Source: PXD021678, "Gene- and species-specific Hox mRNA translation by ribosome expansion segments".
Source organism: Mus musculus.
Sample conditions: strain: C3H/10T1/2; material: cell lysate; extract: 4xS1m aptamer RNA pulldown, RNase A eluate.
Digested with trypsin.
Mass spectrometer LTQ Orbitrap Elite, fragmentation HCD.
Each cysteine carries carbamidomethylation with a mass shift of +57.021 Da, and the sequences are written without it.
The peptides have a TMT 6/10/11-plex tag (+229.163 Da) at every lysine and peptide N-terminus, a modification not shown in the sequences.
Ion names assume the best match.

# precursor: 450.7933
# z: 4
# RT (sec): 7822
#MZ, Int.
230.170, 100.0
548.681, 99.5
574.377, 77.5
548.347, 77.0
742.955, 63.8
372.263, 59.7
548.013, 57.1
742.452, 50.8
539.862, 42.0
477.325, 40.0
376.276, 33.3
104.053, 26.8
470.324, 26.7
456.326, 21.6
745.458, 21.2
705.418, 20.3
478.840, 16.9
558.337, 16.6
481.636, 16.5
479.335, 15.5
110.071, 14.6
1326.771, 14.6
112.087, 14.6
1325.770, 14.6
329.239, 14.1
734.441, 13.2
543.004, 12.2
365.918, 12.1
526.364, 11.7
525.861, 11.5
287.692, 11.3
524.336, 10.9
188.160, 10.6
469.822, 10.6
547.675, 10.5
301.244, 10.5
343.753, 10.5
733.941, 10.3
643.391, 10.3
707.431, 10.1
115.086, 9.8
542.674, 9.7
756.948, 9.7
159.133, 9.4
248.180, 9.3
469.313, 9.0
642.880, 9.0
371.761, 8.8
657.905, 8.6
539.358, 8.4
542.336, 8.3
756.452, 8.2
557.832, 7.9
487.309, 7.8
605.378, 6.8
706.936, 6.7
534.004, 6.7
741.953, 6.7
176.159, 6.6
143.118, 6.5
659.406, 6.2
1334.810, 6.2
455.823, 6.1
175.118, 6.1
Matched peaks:
mz,ion
104.053,M immonium
112.087,R-NH3 immonium
230.170,tag ion
287.692,y3++
301.244,a1
329.239,b1
343.753,b2++
365.918,b6+++
372.263,b3++
376.276,y1
470.324,b5++
477.325,y2
539.862,b6-NH3++
557.832,y8++
574.377,y3
605.378,b7-NH3++
705.418,y4
Interpretation: VKGPVRMPTK
Estimated probability: 0.99
Monoisotopic mass: 1799.1424 Da | Precursor mass error: +1.0 ppm | Backbone bonds with an ion: 8 of 9 | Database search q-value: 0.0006 | Protein: Small ribosomal subunit protein uS10 (Rps20, P60867) | Residues: 50-59 | Order not fixed by the main ion series: P4-V5